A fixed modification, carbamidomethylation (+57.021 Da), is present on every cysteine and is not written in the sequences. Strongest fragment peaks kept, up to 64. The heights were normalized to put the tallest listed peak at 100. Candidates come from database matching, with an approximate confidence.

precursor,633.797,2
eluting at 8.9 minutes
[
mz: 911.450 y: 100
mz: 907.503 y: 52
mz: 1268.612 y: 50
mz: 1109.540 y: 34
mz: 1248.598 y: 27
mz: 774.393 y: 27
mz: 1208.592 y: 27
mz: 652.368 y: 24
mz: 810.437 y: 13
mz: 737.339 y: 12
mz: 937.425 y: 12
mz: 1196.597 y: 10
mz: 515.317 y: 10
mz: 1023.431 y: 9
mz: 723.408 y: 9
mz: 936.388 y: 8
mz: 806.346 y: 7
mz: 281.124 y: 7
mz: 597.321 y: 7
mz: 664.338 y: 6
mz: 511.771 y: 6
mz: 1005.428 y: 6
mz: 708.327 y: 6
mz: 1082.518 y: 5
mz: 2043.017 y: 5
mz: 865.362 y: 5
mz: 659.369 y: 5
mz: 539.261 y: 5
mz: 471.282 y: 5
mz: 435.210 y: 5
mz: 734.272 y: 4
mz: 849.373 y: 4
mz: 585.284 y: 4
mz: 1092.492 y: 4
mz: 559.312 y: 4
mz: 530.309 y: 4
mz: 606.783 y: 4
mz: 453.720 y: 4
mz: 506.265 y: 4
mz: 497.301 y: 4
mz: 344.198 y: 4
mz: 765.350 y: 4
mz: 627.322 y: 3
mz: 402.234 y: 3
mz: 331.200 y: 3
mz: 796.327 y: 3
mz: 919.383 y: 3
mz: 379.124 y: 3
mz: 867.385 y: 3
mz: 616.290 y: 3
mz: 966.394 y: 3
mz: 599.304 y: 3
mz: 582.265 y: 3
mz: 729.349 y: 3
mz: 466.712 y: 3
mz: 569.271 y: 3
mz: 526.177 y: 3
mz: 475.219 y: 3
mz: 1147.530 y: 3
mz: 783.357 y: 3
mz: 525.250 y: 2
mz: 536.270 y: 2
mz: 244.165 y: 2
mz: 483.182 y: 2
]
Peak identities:
244.165	y2
331.200	y3
402.234	y4
515.317	y5
652.368	y6
723.408	y7
810.437	y8
907.503	y9
511.771	y10++
569.271	y11++
865.362	b8
936.388	b9
1023.431	b10
497.301	y5-H2O
526.177	b5-H2O
734.272	b7-H2O
1005.428	b10-H2O
506.265	int(PSAHL)
Candidate: EDDPSAHLASPK [confident, 99%]
Chemical formula: C53H83N15O21
Matched intensity: 27%
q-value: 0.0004
Neutral mass: 1265.579 Da
Residues the ladder does not order: P11-K12

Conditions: Digestion was done with trypsin. The instrument was timsTOF Pro.